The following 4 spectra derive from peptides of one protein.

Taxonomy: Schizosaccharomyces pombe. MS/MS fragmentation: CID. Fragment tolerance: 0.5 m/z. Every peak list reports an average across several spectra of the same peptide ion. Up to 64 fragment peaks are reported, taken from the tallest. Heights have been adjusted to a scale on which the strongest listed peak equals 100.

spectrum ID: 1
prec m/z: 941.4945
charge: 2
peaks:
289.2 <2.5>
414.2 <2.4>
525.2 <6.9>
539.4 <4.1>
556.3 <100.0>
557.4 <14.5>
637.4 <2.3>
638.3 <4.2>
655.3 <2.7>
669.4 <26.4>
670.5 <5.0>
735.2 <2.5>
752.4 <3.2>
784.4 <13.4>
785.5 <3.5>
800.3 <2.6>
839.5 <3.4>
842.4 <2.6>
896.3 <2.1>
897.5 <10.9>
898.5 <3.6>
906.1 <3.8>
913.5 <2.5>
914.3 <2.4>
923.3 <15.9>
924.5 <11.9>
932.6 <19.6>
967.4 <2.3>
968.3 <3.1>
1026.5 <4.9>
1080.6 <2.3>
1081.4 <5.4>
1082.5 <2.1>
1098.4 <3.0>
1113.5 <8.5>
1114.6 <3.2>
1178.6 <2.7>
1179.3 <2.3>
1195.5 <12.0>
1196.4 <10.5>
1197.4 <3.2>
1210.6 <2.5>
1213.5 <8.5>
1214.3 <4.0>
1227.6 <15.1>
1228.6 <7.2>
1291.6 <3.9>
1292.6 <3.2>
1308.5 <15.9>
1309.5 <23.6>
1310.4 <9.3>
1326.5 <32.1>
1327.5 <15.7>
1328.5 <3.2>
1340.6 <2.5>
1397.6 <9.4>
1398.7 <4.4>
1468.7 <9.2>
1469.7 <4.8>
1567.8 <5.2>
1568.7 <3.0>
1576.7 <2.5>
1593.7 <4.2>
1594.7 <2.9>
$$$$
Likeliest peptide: QWVAGLNSELDIPAVNR
Confidence: near certain, 99%
Close rivals: none
Fragment ions: y5 at 556.3; b12 at 1326.5; y6 at 669.4; b12-NH3 at 1309.5; p-H2O^2 at 932.6; b12-H2O at 1308.5; b12+i at 1327.5; y11 at 1227.6; y7 at 784.4; b11-H2O at 1195.5; y8 at 897.5; b11-H2O+i at 1196.4; y13 at 1397.6; b12-NH3+i at 1310.4; y14 at 1468.7; b11 at 1213.5; y10 at 1113.5; y11+i at 1228.6; b5-NH3 at 525.2; b10-NH3 at 1081.4; y15 at 1567.8; y6+i at 670.5; y9 at 1026.5; y14+i at 1469.7; y13+i at 1398.7; b15 at 1593.7; b6-NH3 at 638.3; b11+i at 1214.3; y8+i at 898.5; y7+i at 785.5; b8-NH3 at 839.5; b7-NH3 at 752.4; y10+i at 1114.6; b10 at 1098.4; y15+i at 1568.7; b15+i at 1594.7; b6 at 655.3; y11-NH3 at 1210.6; b15-NH3 at 1576.7; y12 at 1340.6; y2 at 289.2; b3 at 414.2; b10-H2O at 1080.6; b9-H2O at 967.4; b6-H2O at 637.4; b10-NH3+i at 1082.5

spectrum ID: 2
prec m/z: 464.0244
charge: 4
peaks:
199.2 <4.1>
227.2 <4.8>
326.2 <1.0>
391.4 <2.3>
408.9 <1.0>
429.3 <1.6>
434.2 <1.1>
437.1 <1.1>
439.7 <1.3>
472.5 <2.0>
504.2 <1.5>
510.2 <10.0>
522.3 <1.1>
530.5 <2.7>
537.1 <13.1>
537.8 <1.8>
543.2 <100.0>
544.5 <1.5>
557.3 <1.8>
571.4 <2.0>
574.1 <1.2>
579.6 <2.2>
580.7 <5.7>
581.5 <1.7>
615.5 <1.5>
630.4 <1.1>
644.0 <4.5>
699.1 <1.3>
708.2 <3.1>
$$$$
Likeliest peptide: IIVLQGAVGGKGHTSIFR
Confidence: near certain, 99%
Close rivals: none
Fragment ions: y16^3 at 543.2; y16-H2O^3 at 537.1; y15^3 or b11-H2O^2 at 510.2; y17^3 at 580.7; b2 at 227.2; y13^2 at 644.0; a2 at 199.2; y14^2 at 708.2; y10^2 at 530.5

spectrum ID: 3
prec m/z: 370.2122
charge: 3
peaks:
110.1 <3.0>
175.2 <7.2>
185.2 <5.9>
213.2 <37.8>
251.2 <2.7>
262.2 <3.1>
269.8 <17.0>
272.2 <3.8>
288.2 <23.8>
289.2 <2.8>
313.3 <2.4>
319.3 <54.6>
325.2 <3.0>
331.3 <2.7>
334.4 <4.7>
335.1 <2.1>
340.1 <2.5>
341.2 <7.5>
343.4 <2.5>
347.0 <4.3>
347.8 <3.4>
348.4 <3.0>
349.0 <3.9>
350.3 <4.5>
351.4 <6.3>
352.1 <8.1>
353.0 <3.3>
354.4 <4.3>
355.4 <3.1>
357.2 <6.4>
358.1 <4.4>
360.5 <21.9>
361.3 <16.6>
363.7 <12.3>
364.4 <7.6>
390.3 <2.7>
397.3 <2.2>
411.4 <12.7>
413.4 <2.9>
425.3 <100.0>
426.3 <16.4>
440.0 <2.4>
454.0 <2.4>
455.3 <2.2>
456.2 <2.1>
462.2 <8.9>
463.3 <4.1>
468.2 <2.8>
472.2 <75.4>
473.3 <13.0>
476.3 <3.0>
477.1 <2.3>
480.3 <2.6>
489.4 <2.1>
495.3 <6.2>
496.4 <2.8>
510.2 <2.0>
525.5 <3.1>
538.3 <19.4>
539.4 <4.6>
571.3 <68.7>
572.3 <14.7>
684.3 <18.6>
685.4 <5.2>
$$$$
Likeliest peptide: RAEDVIHIR
Confidence: near certain, 99%
Close rivals: none
Fragment ions: y3 at 425.3; b4 at 472.2; b5 at 571.3; y5^2 at 319.3; y5^3 or y3^2 at 213.2; y2 at 288.2; y4 at 538.3; b6 at 684.3; y4^2 at 269.8; y3+i at 426.3; b5+i at 572.3; b4+i at 473.3; b7^2 at 411.4; y1 at 175.2; b3 at 357.2; b6+i at 685.4; y4+i at 539.4; immonium H at 110.1

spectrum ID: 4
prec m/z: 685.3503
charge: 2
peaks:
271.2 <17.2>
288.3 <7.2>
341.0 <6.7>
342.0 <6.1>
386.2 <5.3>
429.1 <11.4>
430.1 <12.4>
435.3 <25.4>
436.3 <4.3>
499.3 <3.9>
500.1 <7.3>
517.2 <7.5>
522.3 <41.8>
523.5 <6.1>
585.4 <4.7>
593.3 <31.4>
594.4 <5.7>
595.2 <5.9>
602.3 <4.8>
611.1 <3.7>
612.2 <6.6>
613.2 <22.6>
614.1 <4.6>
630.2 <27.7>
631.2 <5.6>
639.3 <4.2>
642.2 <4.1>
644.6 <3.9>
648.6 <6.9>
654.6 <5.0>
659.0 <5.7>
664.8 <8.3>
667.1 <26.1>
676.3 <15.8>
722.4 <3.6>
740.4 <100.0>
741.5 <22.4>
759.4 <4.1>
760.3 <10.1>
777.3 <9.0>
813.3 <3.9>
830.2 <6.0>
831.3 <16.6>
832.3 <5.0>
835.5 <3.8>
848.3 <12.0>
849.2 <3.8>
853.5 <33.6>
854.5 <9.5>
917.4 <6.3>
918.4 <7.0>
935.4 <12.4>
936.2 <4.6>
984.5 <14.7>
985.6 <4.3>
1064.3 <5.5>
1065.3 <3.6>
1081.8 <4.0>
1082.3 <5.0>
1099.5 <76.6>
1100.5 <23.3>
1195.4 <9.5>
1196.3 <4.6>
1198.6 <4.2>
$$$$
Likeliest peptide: NGVDMIFASFIR
Confidence: near certain, 99%
Close rivals: none
Fragment ions: y6 at 740.4; y9 at 1099.5; y4 at 522.3; y7 at 853.5; y5 at 593.3; b6 at 630.2; y3 at 435.3; y9+i at 1100.5; b6-NH3 at 613.2; y6+i at 741.5; b3 at 271.2; b8-NH3 at 831.3; p-H2O^2 at 676.3; y8 at 984.5; b9 at 935.4; b8 at 848.3; b7-NH3 at 760.3; y7+i at 854.5; b7 at 777.3; b5 at 517.2; b5-NH3 at 500.1; y2 at 288.3; b9-NH3 at 918.4; b6-H2O at 612.2; b9-H2O at 917.4; y5+i at 594.4; b6+i at 631.2; b4 at 386.2; b8-NH3+i at 832.3; a6 at 602.3; b6-NH3+i at 614.1; y3+i at 436.3; y8+i at 985.6; y10 at 1198.6; b7-H2O at 759.4; b5-H2O at 499.3; y7-H2O at 835.5; b8+i at 849.2; y6-H2O at 722.4

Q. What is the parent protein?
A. Pyruvate kinase (pyk1, Q10208).

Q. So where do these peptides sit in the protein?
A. QWVAGLNSELDIPAVNR (10-26), NGVDMIFASFIR (212-223), RAEDVIHIR (224-232), IIVLQGAVGGKGHTSIFR (487-504).

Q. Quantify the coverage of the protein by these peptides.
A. 56 of 509 residues, which is 11%.